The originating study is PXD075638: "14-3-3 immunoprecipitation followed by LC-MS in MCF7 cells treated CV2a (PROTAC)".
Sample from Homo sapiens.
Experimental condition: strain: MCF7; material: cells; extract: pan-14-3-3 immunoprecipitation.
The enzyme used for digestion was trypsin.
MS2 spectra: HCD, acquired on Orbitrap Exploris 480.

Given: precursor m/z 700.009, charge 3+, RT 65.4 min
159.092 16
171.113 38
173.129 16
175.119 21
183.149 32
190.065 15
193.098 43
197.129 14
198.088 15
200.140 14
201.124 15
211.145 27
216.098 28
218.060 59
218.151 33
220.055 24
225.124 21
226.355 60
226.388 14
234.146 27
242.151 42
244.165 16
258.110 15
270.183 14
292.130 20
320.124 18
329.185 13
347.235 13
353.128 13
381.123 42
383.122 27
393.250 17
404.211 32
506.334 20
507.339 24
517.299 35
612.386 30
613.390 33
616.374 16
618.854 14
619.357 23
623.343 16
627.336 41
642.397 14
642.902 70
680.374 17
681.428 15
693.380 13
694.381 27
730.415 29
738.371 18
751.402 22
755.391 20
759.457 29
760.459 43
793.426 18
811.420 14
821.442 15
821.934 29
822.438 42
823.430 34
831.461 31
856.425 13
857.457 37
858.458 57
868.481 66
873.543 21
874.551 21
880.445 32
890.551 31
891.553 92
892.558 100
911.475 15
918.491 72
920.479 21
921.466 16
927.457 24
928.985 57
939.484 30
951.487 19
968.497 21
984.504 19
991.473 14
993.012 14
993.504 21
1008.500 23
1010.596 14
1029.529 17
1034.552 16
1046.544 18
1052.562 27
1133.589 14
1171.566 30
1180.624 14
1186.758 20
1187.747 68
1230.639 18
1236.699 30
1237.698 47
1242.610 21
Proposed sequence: GIVDQSQQAYQE[+57.0215]AFEISK (prob. 0.30); GIVDQSQQAYQEAFE[+57.0215]ISK (prob. 0.10)
Localization is not certain.
Observed mass: 2097.005 Da
Identified fragments (top candidate): 171.113 is b2, 234.146 is y2, 270.183 is b3, 347.235 is y3, 623.343 is y5, 694.381 is y6, 856.425 is b8, 880.445 is y7, 927.457 is b9, 991.473 is y8-17, 1008.500 is y8, 1171.566 is y9, 1242.610 is y10